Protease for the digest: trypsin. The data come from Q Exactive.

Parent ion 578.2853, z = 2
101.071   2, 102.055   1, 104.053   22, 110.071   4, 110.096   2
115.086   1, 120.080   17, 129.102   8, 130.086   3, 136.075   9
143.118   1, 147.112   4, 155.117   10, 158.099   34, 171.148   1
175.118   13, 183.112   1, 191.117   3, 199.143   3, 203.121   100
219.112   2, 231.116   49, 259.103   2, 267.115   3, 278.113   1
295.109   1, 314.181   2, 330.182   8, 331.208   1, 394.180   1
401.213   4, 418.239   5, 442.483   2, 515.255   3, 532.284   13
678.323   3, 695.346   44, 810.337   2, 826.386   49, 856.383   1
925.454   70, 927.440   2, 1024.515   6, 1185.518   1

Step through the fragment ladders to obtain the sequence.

With a charge of 2+, the precursor at m/z 578.2853 amounts to 1154.556 Da as a neutral molecule.

y ions: C-terminus first, starting mass water plus a proton (19.018):
y1 175.118: +156.100 = R
y ion 331.208: +156.090 = a gap consistent with R, or G + V
y ion 418.239: +87.031 = S
y ion 532.284: +114.045 = N
y ion 695.346: +163.062 = Y
y ion 826.386: +131.040 = M
y ion 925.454: +99.068 = V
y ion 1024.515: +99.061 = V
Last y ion to MH+: 131.05 = M

Series: b; read from: N-terminus; start: a proton (1.007):
b2 231.116: +230.109 = a gap consistent with E + T, or M + V
b3 330.182: +99.066 = V

What the steps support is MVVMYNS(156.090 Da)R; they leave the rest open.

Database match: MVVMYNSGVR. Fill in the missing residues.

GV weighs 156.090, for the gap of 156.090.
Peptide mass: 1154.558 Da (calculated).

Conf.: 99%
What each peak is: 104.053 Imm-M, 136.075 Imm-Y, 171.148 internal VV-CO, 175.118 y(1), 199.143 internal VV, 203.121 a(2), 231.116 b(2), 259.103 internal NSG, 267.115 internal MY-CO, 278.113 internal YN, 295.109 internal MY, 314.181 y(3)-NH3, 330.182 b(3), 331.208 y(3), 394.180 internal VMY, 401.213 y(4)-NH3, 418.239 y(4), 515.255 y(5)-NH3, 532.284 y(5), 678.323 y(6)-NH3, 695.346 y(6), 826.386 y(7), 925.454 y(8), 1024.515 y(9)